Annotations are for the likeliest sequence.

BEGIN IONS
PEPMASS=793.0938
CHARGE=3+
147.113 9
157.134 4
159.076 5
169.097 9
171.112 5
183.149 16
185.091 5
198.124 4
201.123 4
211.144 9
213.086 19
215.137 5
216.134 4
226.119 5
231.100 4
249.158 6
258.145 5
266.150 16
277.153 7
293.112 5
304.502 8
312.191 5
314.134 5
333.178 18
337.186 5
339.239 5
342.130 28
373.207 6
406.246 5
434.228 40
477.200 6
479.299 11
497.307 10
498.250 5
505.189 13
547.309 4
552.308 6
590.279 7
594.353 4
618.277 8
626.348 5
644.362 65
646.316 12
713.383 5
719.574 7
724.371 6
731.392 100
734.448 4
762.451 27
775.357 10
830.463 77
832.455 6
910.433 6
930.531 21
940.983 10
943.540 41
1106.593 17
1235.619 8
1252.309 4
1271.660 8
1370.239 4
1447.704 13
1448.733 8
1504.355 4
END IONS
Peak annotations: 147.11 -> y1, 333.18 -> y3, 434.23 -> y4, 547.31 -> y5, 644.36 -> y6, 731.39 -> y7, 830.46 -> y8, 943.54 -> y9, 1106.59 -> y10, 1447.70 -> y13, 724.37 -> y13(2+), 940.98 -> y18(2+), 159.08 -> b2, 497.31 -> b5, 249.16 -> b5(2+), 594.35 -> b6, 762.45 -> b8, 930.53 -> b10, 1271.66 -> b13, 258.15 -> y2-H2O, 626.35 -> y6-H2O, 713.38 -> y7-H2O, 479.30 -> b5-H2O, 169.10 -> int PA, 183.15 -> int PL-CO, 185.09 -> int SP, 198.12 -> int SK-H2O, 211.14 -> int PL, 213.09 -> int PD, 215.14 -> int IT, 216.13 -> int SK, 266.15 -> int PPA, 277.15 -> int YL, 293.11 -> int EY, 312.19 -> int PIT, 337.19 -> int PAPA, 339.24 -> int KPL, 342.13 -> int PDE, 505.19 -> int PDEY, 618.28 -> int PDEYL
Candidate sequences:
#1 ASKPLPPAPAPDEYLVSPITGEK (confidence 99%)
PTMs: none
Intensity explained: 83%
Cleavages seen: 14 of 22
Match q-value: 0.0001
Protein's organism: Homo sapiens
Order taken from the database: A1-S2, K3-L5, P7-A8, P9-A10, P11-E13, G21-E22

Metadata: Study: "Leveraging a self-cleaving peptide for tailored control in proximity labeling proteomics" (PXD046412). The sample was taken from Homo sapiens. Cleaved with trypsin. Measurements were performed with Q Exactive HF as the instrument. Fragment peaks have been charge-reduced to 1+ wherever their charge could be determined.